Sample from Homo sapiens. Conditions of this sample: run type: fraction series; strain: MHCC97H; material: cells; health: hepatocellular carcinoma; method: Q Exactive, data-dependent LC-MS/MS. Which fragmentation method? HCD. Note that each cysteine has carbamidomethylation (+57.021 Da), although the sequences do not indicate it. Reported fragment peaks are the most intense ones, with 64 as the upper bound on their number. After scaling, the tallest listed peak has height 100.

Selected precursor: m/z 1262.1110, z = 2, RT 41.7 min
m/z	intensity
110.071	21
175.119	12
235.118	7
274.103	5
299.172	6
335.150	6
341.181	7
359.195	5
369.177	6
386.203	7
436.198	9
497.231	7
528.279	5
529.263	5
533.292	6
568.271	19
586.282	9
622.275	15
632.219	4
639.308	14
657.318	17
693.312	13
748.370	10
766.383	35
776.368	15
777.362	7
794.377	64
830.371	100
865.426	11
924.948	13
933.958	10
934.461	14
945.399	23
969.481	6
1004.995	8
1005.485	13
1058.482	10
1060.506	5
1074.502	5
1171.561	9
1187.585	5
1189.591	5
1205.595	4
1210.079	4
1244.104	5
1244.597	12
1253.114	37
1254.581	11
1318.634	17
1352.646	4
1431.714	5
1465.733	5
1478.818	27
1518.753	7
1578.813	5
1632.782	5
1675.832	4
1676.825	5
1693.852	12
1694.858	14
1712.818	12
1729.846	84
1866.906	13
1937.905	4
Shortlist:
1. ESGLQAAHPNSIFLIDHAWTCR [99%]
Chemical formula: C111H167N33O33S
Theoretical neutral mass: 2522.2125 Da
Organism: Homo sapiens
Measured neutral mass: 2522.207 Da
Residues the ladder does not order: E1-G3, L4-Q5
Ions assigned: {"y6": 830.37, "y14": 1729.85, "b8": 794.38, "precursor-H2O++": 1253.11, "a8": 766.38, "y7": 945.40, "imm H": 110.07, "b6-H2O": 568.27, "b7": 657.32, "y10": 1318.63, "y4": 622.28, "b8-H2O": 776.37, "b16 M+1": 1694.86, "y15++ M+1": 934.46, "b7-H2O": 639.31, "y15-H2O++": 924.95, "y5": 693.31, "y15": 1866.91, "y1": 175.12, "b16": 1693.85, "y14-NH3": 1712.82, "y14++": 865.43, "y8": 1058.48, "y15++": 933.96, "y3": 436.20, "b6": 586.28, "y9": 1171.56, "y17++": 1005.00, "b5-H2O": 497.23, "HP internal": 235.12, "SGLQ internal": 386.20, "y12": 1518.75, "y2": 335.15, "y16++": 969.48, "b4-H2O": 369.18, "GLQ internal": 299.17, "b15": 1578.81, "b12-H2O": 1187.59, "b11-H2O": 1074.50, "y11": 1431.71, "y13": 1632.78, "b16-NH3": 1676.83, "b14": 1465.73, "y18-NH3++": 1060.51, "b3": 274.10, "b13": 1352.65, "b16-H2O": 1675.83, "b12": 1205.60}